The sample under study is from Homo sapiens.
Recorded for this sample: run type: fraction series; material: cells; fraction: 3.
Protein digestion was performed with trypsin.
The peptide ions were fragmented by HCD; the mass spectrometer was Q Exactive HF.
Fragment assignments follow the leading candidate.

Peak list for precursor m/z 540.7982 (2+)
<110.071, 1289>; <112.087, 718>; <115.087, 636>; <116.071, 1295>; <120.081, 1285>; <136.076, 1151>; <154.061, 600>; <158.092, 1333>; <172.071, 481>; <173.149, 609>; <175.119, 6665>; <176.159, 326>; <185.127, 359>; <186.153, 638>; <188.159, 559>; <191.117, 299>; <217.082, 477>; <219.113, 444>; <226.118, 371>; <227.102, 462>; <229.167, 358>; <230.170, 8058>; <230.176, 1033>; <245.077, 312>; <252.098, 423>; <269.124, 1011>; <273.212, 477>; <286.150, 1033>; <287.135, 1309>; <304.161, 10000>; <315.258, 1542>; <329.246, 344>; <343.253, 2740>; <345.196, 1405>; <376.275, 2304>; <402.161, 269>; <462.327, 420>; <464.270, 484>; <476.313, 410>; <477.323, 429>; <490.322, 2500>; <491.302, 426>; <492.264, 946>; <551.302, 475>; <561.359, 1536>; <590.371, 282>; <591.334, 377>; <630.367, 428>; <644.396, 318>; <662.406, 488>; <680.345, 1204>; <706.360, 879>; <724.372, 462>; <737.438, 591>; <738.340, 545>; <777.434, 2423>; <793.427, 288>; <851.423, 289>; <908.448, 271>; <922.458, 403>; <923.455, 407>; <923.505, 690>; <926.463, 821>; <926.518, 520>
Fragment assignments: 175.119: y1, 304.161: y2, 738.340: y6, 343.253: b1, 490.322: b2, 561.359: b3, 662.406: b4, 777.434: b5, 158.092: y1-NH3, 286.150: y2-H2O, 287.135: y2-NH3, 402.161: y3-NH3, 644.396: b4-H2O, 315.258: a1, 462.327: a2, 191.117: int FA-CO, 217.082: int TD, 219.113: int FA, 245.077: int DE, 112.087: immonium R-NH3, 120.081: immonium F, 230.170: cleaved tag
Sequence: (+229.16)-LFATDER
ID confidence: 0.99
Modifications: a TMT 6/10/11-plex tag on the N-terminus | Elemental formula: C45[13C]4H78N11[15N]O15 | Monoisotopic mass: 1079.5814 Da | Share of listed intensity explained: 62% | Cleavages seen: 6 of 6 | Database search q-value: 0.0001 | Protein: tRNA N6-adenosine threonylcarbamoyltransferase (OSGEP, Q9NPF4) | Position in protein: 284-290 | Taxon: Homo sapiens | Precursor neutral mass: 1079.582 Da | Residues the ladder does not order: none